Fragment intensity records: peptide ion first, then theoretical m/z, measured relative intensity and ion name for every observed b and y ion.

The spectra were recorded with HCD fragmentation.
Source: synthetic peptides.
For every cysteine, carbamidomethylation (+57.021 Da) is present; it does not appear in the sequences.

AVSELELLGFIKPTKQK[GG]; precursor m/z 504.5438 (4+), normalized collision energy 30
171.113	20	b2
258.145	3	b3
261.156	9	y1
358.208	2	y5²⁺
368.557	1	y8³⁺
387.187	4	b4
389.214	4	y2
422.256	9	y6²⁺
425.259	2	y10³⁺
478.798	3	y7²⁺
500.271	5	b5
517.309	2	y3
552.332	17	y8²⁺
580.843	100	y9²⁺
618.357	2	y4
629.314	13	b6
637.385	43	y10²⁺
693.927	29	y11²⁺
715.410	45	y5
742.398	8	b7
749.929	5	b14²⁺
758.448	28	y12²⁺
814.990	32	y13²⁺
843.505	11	y6
879.512	1	y14²⁺
956.589	4	y7
1160.679	3	y9

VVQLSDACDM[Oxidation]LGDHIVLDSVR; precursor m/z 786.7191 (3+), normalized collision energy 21
175.119	1	y1
199.144	27	b2
327.203	56	b3
361.219	4	y3
440.287	19	b4
527.319	9	b5
555.799	6	y10²⁺
589.330	3	y5
612.341	2	y11²⁺
642.346	5	b6
685.858	5	y12²⁺
688.399	3	y6
713.383	4	b7
743.372	9	y13²⁺
823.387	17	y14²⁺
835.879	1	b15²⁺
858.906	23	y15²⁺
885.413	1	b16²⁺
916.419	36	y16²⁺
959.935	100	y17²⁺
988.440	1	b9
999.469	2	b18²⁺
1016.477	74	y18²⁺
1080.507	42	y19²⁺
1110.590	1	y10
1130.041	2	y20²⁺

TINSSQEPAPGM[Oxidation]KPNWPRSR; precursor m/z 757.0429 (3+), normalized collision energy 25
215.139	18	b2
329.182	10	b3
416.214	6	b4
456.744	7	y7²⁺
520.791	2	y8²⁺
622.819	2	y10²⁺
631.305	4	b6
671.346	12	y11²⁺
706.864	4	y12²⁺
755.391	100	y13²⁺
760.347	9	b7
819.912	36	y14²⁺
883.941	26	y15²⁺
927.457	26	y16²⁺
970.973	31	y17²⁺
1027.995	85	y18²⁺

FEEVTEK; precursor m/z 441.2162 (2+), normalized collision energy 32
147.113	35	y1
276.155	29	y2
277.118	44	b2
377.203	75	y3
406.161	9	b3
476.271	33	y4
605.314	100	y5
734.357	74	y6

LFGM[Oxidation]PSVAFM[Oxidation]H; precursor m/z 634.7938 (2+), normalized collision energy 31
156.077	100	y1
261.160	27	b2
303.112	27	y2
318.181	82	b3
402.689	24	y7²⁺
450.181	22	y3
465.217	33	b4
476.207	8	y8²⁺
521.218	28	y4
620.286	8	y5
649.301	6	b6
707.318	8	y6
804.371	100	y7
1008.428	20	y9

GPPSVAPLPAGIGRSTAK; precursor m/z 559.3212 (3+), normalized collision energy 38
147.113	6	y1
155.081	40	b2
218.150	2	y2
252.134	6	b3
339.166	3	b4
406.230	3	y4
430.751	2	y9²⁺
438.235	2	b5
479.277	61	y10²⁺
509.272	5	b6
535.819	5	y11²⁺
584.346	12	y12²⁺
619.352	12	y6
619.864	7	y13²⁺
732.436	5	y7
761.441	5	y16²⁺
789.458	23	y8
860.495	18	y9
957.548	100	y10
1070.632	10	y11
1167.684	65	y12
1238.722	13	y13
1424.822	1	y15

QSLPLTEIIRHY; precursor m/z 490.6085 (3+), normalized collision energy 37
182.081	15	y1
216.098	9	b2
294.666	3	y4²⁺
319.140	21	y2
329.182	8	b3
351.208	8	y5²⁺
415.730	5	y6²⁺
426.235	3	b4
466.253	24	y7²⁺
475.241	26	y3
522.795	13	y8²⁺
539.319	5	b5
571.322	22	y9²⁺
588.325	64	y4
701.409	59	y5
830.452	55	y6
931.500	100	y7
1044.584	30	y8
1141.636	8	y9

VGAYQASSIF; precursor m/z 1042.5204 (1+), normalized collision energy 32
157.097	24	b2
228.134	100	b3
279.170	9	y2
391.198	59	b4
519.256	51	b5
590.293	68	b6
652.330	8	y6
677.325	20	b7
764.357	14	b8

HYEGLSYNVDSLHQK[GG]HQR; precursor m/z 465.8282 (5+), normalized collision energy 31
175.119	15	y1
301.130	36	b2
303.178	12	y2
344.158	6	b6²⁺
383.207	5	y8³⁺
405.720	3	y5²⁺
421.550	5	y9³⁺
430.172	8	b3
440.236	15	y3
454.573	7	y10³⁺
474.250	37	y6²⁺
487.194	69	b4
530.792	11	y7²⁺
574.308	41	y8²⁺
600.278	30	b5
631.821	100	y9²⁺
681.355	36	y10²⁺
682.374	22	y4
687.310	17	b6
738.377	47	y11²⁺
810.433	21	y5
947.492	10	y6
948.477	4	y15²⁺
1262.635	2	y9

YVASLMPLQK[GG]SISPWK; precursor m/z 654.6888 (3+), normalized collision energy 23
147.113	1	y1
263.139	26	b2
334.176	4	b3
421.208	2	b4
430.245	3	y3
480.269	1	y7²⁺
517.277	4	y4
534.292	2	b5
630.361	1	y5
649.367	33	y10²⁺
665.333	2	b6
714.887	13	y11²⁺
717.393	3	y6
771.429	6	y12²⁺
814.945	14	y13²⁺
815.437	12	b14²⁺
850.464	100	y14²⁺
899.998	5	y15²⁺
959.531	2	y7
1087.589	1	y8
1297.726	6	y10